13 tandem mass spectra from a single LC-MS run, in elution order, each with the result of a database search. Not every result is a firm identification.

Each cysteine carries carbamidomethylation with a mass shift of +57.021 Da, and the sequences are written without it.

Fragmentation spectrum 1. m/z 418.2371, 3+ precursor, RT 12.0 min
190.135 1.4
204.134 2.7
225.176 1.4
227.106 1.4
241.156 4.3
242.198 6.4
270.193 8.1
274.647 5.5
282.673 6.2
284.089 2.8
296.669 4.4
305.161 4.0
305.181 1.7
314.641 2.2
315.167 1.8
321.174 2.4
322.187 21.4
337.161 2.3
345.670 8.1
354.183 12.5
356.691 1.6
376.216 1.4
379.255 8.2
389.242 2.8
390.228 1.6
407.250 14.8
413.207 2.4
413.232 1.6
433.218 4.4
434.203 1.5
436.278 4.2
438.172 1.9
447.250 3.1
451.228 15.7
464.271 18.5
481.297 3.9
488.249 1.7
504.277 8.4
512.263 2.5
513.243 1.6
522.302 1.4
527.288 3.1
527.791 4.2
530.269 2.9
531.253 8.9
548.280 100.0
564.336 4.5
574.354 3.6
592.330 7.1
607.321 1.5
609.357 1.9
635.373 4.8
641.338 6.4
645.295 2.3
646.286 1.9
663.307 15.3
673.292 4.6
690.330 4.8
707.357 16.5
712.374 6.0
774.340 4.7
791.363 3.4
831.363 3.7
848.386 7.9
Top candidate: AKDLLAHGAATGK - 0.90
Backbone bonds with an ion: 10 of 12
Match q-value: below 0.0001
Annotation: y2 204.134, y3 305.181, b3 315.167, y7 2+ 321.174, y8 2+ 356.691, y4 376.216, y9 2+ 413.232, y5 447.250, y6 504.277, y11 2+ 527.288, y7 641.338, y8 712.374
Likely interfering peptide: RLHGQDPEFR (3+, m/z 418.88): b2 270.193, y2 322.187, b3 407.250, y3 451.228, b4 464.271, y4 548.280, b5 592.330, y5 663.307, b6 707.357, y6 791.363, y7 848.386

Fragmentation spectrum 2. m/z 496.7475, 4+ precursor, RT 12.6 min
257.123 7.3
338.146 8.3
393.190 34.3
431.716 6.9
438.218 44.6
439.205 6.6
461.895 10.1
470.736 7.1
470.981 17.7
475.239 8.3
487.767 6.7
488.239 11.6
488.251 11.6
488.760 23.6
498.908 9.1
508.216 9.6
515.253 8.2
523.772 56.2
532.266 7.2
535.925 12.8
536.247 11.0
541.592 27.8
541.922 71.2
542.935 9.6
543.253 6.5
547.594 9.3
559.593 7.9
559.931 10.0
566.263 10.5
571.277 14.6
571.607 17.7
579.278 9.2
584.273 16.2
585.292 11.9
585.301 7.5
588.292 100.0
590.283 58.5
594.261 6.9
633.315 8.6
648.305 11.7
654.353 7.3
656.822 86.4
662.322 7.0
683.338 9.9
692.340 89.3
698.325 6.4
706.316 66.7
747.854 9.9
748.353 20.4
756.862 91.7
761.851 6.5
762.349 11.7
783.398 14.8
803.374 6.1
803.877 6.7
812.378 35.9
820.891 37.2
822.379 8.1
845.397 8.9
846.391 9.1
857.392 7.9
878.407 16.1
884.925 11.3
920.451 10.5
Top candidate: SKGAQEAHEAIRPTDMSR - 0.85 or SKGAQEAHEAIRPTDM(+15.99)AR - 0.15
Another sequence also explains some of the peaks.
Backbone bonds with an ion: 13 of 17
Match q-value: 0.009
Annotation (first sequence): int GAQ 257.123, int EAH 338.146, y3 393.190, y7 2+ 431.716, y11 3+ 438.218, y12 3+ 461.895, y8 2+ 488.251, y4 508.216, y9-NH3 2+ 515.253, y9 2+ 523.772, y14 3+ 547.594, y15 3+ 571.277, y15 3+ iso1 571.607, b6-NH3 584.273, y10 2+ 588.292, y16 3+ 590.283, y11-NH3 2+ 648.305, y11 2+ 656.822, y12-H2O 2+ 683.338, y12 2+ 692.340, y6 706.316, y13-H2O 2+ 747.854, y13-NH3 2+ 748.353, y13 2+ 756.862, y14-NH3 2+ 812.378, y14 2+ 820.891, y7-NH3 845.397, y16 2+ 884.925

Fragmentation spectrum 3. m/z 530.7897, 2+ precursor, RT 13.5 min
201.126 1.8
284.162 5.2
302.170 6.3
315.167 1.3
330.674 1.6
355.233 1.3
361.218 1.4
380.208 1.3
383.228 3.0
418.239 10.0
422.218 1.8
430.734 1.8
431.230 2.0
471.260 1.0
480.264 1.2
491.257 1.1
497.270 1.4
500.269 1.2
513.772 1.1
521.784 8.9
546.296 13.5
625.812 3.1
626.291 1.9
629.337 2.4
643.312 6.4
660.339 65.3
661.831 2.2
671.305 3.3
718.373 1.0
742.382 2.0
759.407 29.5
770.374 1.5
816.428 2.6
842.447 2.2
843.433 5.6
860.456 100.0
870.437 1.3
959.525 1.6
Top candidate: TVTVNQGSVR - 0.99
Backbone bonds with an ion: 7 of 9
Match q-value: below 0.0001
Annotation: b2 201.126, b3-H2O 284.162, b3 302.170, int TVN 315.167, y6 2+ 330.674, y3 361.218, y7 2+ 380.208, b4-H2O 383.228, y4 418.239, y8-NH3 2+ 422.218, y8 2+ 430.734, y9-H2O 2+ 471.260, y9 2+ 480.264, b5-H2O 497.270, precursor-H2O 2+ 521.784, y5 546.296, y6-NH3 643.312, y6 660.339, y7-NH3 742.382, y7 759.407, b8-NH3 770.374, y8-H2O 842.447, y8-NH3 843.433, y8 860.456, y9 959.525

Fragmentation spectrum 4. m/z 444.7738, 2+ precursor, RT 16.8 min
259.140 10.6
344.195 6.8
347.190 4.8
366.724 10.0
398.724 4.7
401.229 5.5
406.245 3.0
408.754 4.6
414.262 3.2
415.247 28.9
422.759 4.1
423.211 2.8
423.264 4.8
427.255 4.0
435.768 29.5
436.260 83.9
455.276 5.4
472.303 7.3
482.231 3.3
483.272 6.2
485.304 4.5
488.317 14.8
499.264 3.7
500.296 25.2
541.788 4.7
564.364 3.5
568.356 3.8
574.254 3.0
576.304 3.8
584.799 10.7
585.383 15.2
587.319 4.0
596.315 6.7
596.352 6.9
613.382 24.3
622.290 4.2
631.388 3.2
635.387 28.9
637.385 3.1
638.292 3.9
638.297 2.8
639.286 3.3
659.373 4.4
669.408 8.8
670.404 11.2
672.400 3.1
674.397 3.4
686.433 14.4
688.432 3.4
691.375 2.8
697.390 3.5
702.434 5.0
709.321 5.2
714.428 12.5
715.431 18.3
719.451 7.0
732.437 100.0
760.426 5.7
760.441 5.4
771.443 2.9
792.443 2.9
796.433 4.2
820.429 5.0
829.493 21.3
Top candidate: RPFVITR - 0.99
Backbone bonds with an ion: 6 of 6
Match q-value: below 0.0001
Annotation: y2-NH3 259.140, int PFV 344.195, y6 2+ 366.724, b3 401.229, precursor-H2O 2+ 435.768, precursor-NH3 2+ 436.260, a4 472.303, b4-NH3 483.272, y4 488.317, b4 500.296, a5 585.383, b5-NH3 596.352, b5 613.382, y5 635.387, a6 686.433, b6 714.428, y6 732.437

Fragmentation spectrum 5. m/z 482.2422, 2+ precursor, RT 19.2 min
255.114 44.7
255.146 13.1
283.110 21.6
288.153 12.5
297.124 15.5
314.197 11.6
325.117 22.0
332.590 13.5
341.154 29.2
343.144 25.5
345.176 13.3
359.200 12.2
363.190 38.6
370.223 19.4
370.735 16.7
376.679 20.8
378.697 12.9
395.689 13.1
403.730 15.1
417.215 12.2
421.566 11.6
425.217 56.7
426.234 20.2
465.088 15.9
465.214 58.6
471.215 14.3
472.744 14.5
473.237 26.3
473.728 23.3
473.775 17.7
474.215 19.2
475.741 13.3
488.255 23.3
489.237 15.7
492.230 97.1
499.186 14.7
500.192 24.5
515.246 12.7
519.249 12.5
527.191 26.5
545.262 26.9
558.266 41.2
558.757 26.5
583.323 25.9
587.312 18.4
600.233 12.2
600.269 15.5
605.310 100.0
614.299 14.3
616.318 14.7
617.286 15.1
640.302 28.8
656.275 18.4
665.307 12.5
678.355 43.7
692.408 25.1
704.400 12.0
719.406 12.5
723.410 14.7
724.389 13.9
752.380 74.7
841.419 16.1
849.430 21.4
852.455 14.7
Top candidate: NPFIEESK - 0.99
Backbone bonds with an ion: 5 of 7
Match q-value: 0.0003
Annotation: y3-H2O 345.176, y3 363.190, y7 2+ 425.217, precursor-H2O 2+ 473.237, precursor-NH3 2+ 473.728, y4-H2O 474.215, y4 492.230, y5-H2O 587.312, y5 605.310, y6 752.380, y7 849.430

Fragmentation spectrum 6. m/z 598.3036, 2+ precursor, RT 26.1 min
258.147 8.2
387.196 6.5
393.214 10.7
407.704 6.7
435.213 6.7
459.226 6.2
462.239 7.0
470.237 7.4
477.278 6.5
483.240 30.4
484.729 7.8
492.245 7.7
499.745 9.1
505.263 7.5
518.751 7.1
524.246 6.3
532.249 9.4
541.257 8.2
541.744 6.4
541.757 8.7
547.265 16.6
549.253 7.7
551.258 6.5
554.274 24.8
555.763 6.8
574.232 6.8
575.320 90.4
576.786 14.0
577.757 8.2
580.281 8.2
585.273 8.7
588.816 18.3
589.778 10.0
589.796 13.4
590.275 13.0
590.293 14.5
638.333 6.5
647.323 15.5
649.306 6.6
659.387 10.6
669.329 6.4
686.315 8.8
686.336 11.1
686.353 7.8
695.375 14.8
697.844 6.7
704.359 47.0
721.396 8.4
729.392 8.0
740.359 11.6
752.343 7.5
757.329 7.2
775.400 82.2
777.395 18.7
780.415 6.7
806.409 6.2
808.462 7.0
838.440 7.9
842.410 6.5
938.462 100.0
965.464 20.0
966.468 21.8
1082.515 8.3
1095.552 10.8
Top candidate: TGVYAEPSMLK - 0.90
Backbone bonds with an ion: 4 of 10
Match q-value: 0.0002
Annotation: b3 258.147, b5 492.245, y5 575.320, y6-H2O 686.353, y6 704.359, y7 775.400, y8 938.462

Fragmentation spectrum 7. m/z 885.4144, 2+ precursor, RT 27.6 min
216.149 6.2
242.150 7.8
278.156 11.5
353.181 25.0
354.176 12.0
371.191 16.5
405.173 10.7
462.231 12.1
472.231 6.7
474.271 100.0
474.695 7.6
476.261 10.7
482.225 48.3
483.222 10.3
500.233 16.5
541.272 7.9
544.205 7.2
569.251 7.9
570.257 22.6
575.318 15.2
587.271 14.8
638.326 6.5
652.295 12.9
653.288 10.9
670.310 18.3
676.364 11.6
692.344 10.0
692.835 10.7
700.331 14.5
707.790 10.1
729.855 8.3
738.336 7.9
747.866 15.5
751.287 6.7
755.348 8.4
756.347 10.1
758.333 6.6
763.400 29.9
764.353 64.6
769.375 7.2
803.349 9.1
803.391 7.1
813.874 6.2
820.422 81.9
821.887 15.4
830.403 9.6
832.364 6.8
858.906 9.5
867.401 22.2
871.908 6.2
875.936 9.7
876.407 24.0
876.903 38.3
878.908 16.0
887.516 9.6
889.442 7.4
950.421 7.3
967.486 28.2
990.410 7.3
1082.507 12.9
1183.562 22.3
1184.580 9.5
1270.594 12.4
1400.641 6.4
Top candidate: ELQESTDFGSTTPVMK - 0.99
Backbone bonds with an ion: 12 of 15
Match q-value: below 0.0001
Annotation: int LQ 242.150, y2 278.156, b3-H2O 353.181, b3 371.191, y4 474.271, b4-H2O 482.225, b4 500.233, b5-H2O 569.251, y5 575.318, b5 587.271, b6-H2O 670.310, y6 676.364, y13 2+ 700.331, y14-H2O 2+ 755.348, y7 763.400, y14 2+ 764.353, b7 803.349, y8-NH3 803.391, y8 820.422, precursor-H2O 2+ 876.407, precursor-NH3 2+ 876.903, b8 950.421, y9 967.486, b9-NH3 990.410, y10 1082.507, y11 1183.562, y12 1270.594

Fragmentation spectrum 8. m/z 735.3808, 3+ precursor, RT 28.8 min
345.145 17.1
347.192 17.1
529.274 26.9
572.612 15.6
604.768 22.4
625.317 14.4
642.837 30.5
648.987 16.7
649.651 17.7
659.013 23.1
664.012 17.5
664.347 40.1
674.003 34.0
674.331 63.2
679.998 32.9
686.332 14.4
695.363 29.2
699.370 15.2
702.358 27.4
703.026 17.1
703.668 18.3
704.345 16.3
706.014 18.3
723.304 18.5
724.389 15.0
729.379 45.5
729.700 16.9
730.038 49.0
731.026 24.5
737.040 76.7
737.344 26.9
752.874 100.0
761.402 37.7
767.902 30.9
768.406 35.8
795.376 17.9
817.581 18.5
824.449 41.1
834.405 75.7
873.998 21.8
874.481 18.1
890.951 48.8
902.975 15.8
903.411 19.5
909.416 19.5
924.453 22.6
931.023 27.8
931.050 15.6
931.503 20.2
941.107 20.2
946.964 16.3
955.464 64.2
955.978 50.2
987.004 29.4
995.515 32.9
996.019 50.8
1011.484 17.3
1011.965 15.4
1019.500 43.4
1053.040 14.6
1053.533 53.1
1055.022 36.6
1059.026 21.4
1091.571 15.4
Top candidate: VDENVIHIHGDKDEVFPIK - 0.90
Backbone bonds with an ion: 8 of 18
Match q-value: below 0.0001
Annotation: b9 2+ 529.274, y11 2+ 642.837, y12 2+ 699.370, y18 3+ 702.358, precursor-H2O 3+ 729.379, precursor-NH3 3+ 729.700, y13 2+ 767.902, y13 2+ iso1 768.406, y14 2+ 824.449, b16 2+ 924.453, y17-NH3 2+ 987.004, y17 2+ 995.515, y17 2+ iso1 996.019, y18 2+ 1053.040

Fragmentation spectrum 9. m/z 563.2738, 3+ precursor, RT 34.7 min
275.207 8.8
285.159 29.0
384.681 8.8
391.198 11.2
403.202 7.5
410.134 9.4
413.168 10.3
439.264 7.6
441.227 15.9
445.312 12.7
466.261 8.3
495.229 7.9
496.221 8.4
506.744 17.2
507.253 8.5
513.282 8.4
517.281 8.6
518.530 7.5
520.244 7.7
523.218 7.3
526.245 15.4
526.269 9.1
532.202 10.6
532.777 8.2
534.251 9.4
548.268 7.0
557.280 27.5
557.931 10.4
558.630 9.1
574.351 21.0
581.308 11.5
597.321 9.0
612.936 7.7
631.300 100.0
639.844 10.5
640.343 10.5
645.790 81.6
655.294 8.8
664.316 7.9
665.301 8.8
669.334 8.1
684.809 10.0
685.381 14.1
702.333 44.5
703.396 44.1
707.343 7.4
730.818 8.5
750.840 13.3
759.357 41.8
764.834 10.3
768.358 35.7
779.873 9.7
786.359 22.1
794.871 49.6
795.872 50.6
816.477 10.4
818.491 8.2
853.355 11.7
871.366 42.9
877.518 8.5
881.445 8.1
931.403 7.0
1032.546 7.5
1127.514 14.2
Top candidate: VANLYDMLHPNASDK - 0.99
Backbone bonds with an ion: 10 of 14
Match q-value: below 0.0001
Annotation: b3 285.159, y7 2+ 384.681, int NLY 391.198, int YDM 410.134, y8 2+ 441.227, y9 2+ 506.744, int LYDM 523.218, y5 534.251, precursor-H2O 3+ 557.280, y6 631.300, y11 2+ 645.790, y12 2+ 702.333, y13-NH3 2+ 750.840, y13 2+ 759.357, y7 768.358, y14-NH3 2+ 786.359, y14 2+ 794.871, y8 881.445, y10 1127.514

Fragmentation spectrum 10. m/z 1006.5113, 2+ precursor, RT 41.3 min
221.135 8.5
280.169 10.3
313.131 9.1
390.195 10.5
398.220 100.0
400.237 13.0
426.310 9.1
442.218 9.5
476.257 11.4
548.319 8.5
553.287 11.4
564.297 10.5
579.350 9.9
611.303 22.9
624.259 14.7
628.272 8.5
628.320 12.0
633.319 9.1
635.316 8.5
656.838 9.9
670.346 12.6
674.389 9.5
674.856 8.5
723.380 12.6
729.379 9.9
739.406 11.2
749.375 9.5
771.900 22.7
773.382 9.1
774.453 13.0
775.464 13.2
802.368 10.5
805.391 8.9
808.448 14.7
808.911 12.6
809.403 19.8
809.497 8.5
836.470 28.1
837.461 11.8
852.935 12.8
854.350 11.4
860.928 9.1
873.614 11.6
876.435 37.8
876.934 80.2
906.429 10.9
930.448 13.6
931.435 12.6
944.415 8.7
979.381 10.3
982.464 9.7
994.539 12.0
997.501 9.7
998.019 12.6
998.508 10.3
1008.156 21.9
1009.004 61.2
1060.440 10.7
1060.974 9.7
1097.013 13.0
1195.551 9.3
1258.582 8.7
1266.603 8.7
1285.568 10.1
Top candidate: IFHPDLLPSYEFTFASK - 0.90
Backbone bonds with an ion: 6 of 16
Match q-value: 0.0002
Annotation: b3 398.220, y5 553.287, b11 2+ 656.838, b6 723.380, b13-H2O 2+ 771.900, b7 836.470, y15 2+ 876.435, precursor-H2O 2+ 997.501

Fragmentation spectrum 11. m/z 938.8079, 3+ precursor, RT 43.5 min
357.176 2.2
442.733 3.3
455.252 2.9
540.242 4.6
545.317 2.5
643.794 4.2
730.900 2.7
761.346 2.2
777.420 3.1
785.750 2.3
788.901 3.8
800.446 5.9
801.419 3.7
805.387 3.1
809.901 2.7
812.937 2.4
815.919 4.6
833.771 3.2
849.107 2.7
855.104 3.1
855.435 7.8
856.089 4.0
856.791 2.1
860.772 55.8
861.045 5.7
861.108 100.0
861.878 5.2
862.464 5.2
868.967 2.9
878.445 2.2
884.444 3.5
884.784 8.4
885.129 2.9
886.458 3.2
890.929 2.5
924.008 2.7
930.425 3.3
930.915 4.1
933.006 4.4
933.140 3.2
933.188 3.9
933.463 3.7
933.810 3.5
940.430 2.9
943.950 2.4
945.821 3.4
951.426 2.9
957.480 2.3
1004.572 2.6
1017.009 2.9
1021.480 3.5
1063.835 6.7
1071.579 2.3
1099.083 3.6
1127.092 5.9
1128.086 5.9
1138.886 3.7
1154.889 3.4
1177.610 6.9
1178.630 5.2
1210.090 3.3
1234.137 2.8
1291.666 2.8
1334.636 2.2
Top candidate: YAPETGGQFQLYYFLVHPNLVTEK - 0.60
Annotation: y7 800.446, y22 3+ 860.772, y22 3+ iso1 861.108, y15-NH3 2+ 924.008, precursor-NH3 3+ 933.140, b9 951.426, y19 2+ 1127.092, y20 2+ 1177.610, b23 2+ 1334.636

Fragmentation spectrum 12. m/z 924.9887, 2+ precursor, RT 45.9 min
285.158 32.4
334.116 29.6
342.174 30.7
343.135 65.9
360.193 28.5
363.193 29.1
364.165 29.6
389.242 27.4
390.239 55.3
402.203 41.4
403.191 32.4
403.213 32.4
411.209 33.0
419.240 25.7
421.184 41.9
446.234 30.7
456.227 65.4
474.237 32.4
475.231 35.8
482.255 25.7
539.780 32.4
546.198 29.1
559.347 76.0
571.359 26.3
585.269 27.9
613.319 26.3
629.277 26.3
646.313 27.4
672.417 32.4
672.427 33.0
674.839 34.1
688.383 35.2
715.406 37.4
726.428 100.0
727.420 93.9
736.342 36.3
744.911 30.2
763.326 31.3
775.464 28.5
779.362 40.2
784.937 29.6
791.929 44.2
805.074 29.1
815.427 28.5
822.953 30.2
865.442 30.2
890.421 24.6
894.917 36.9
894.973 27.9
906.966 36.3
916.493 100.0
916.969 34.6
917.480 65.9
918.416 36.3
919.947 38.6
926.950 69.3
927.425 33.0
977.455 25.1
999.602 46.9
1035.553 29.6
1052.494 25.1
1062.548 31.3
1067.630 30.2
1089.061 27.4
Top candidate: WSSIFNDDVLIGLIEK - 0.90
Backbone bonds with an ion: 6 of 15
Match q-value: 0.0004
Annotation: b3-H2O 343.135, y3 389.242, b4-H2O 456.227, b4 474.237, y5 559.347, y6 672.427, y12 2+ 688.383, y13 2+ 744.911, y15-H2O 2+ 822.953, precursor-NH3 2+ 916.493, y9 999.602

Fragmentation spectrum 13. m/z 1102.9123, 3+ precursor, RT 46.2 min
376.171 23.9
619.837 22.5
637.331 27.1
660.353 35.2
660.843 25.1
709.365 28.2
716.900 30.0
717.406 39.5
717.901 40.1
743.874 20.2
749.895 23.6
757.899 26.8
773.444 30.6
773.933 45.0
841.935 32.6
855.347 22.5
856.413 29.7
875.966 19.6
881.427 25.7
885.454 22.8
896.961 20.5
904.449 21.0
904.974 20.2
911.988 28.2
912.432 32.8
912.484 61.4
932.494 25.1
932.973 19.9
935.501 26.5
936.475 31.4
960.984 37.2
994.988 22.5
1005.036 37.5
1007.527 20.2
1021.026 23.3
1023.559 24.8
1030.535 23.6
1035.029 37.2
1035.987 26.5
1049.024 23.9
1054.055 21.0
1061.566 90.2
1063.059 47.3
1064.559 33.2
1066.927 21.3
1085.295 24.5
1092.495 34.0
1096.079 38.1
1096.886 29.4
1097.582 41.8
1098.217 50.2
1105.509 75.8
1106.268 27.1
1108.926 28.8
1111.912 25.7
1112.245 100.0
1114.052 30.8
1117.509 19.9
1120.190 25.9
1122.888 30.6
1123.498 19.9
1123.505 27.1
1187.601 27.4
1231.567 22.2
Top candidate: LNGLRPVTAGPENLINYWISYNLQNATFK - 0.90
Backbone bonds with an ion: 7 of 28
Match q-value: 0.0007
Annotation: b13 2+ 660.353, b14 2+ 716.900, b14 2+ iso1 717.406, b14 2+ iso2 717.901, b15 2+ 773.444, y14 2+ 881.427, b17 2+ 911.988, b17 2+ iso1 912.484, y8 935.501, b18 2+ 1005.036, b19 2+ 1061.566, b20-H2O 2+ 1096.079

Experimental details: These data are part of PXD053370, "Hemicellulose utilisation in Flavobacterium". The biological source of the sample is Flavobacterium sp. F52. Cultures harvested at mid-late growth, lysed by boiling in LDS buffer, single SDS-PAGE gel band excised, reduced/alkylated, trypsin digested; nanoLC-ESI-MS/MS on Orbitrap Fusion, 60 min gradient, 25 cm column; MaxQuant LFQ. Recorded for this sample: strain: DSM2064 (UW101); material: whole cells; medium: minimal A medium with xyloglucan. Proteins were subjected to digestion with trypsin. Instrument of acquisition: Orbitrap Fusion.